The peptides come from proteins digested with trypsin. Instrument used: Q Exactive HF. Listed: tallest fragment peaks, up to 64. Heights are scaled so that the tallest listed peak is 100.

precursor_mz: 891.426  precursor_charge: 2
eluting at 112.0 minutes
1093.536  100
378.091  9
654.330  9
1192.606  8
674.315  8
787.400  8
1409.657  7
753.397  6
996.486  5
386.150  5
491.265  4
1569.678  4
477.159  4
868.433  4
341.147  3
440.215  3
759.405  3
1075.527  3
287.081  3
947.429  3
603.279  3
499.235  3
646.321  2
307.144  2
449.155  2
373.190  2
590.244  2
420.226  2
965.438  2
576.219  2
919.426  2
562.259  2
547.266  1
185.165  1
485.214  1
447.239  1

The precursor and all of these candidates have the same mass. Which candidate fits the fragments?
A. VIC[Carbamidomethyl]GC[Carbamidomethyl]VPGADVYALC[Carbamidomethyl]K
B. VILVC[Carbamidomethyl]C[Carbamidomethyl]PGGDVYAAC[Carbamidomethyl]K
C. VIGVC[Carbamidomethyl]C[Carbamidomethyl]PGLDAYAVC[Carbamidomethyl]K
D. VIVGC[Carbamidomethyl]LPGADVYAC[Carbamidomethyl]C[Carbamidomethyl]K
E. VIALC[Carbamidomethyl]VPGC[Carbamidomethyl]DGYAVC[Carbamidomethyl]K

Best fit: A
Ion types: b and y; matched: 14 for A, 2 for B, 5 for C, 2 for D and 2 for E.

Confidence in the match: 0.99
Ions assigned: 185.165 (a2), 307.144 (y2), 341.147 (internal PGAD), 373.190 (b3), 378.091 (internal C[Carbamidomethyl]GC[Carbamidomethyl]), 420.226 (y3), 440.215 (internal PGADV), 477.159 (internal C[Carbamidomethyl]GC[Carbamidomethyl]V), 491.265 (y4), 547.266 (y10++), 590.244 (b5), 603.279 (internal PGADVY), 654.330 (y5), 753.397 (y6), 868.433 (y7), 996.486 (y9), 1075.527 (y10-H2O), 1093.536 (y10), 1192.606 (y11), 1409.657 (y13), 1569.678 (y14)